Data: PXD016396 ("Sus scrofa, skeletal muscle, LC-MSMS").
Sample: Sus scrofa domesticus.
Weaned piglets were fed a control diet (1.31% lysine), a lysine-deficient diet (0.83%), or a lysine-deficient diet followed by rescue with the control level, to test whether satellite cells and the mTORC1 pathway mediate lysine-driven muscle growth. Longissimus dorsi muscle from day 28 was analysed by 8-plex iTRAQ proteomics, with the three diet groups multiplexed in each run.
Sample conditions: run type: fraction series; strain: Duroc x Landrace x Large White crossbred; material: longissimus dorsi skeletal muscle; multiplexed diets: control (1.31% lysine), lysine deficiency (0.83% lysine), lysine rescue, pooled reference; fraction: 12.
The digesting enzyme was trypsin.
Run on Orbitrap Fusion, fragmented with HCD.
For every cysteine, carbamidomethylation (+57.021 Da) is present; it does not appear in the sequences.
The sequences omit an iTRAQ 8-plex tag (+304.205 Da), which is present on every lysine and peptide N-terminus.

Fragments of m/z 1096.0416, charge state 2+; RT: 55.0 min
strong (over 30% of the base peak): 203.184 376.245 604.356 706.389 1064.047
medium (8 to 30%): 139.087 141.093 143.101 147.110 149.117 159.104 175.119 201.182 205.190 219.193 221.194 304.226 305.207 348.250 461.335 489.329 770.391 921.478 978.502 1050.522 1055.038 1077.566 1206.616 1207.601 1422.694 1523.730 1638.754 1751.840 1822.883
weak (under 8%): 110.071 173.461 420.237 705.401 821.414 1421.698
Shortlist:
1) ALDTSEGVTQDTFSLM(+15.99)R - very high, 99%
Modified residues: oxidation on M16
Precursor mass error: -4.3 ppm
Explained intensity: 56%
Bond coverage: 9 of 16
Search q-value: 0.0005
Peptide ends: one end was not made by the enzyme
Stretches of unproven order: S5-E6, T9-D11, T12-M16
Annotation:
y1	175.119
a1	348.250
b1	376.245
a2	461.335
b2	489.329
b3	604.356
b4	705.401
y6	770.391
y7-CH4SO	821.414
b6	921.478
b7	978.502
y9-CH4SO	1050.522
precursor-CH4SO 2+	1064.047
b8	1077.566
b11	1421.698
b11 M+1	1422.694
y14-CH4SO	1523.730
y15-CH4SO	1638.754
y16-CH4SO	1751.840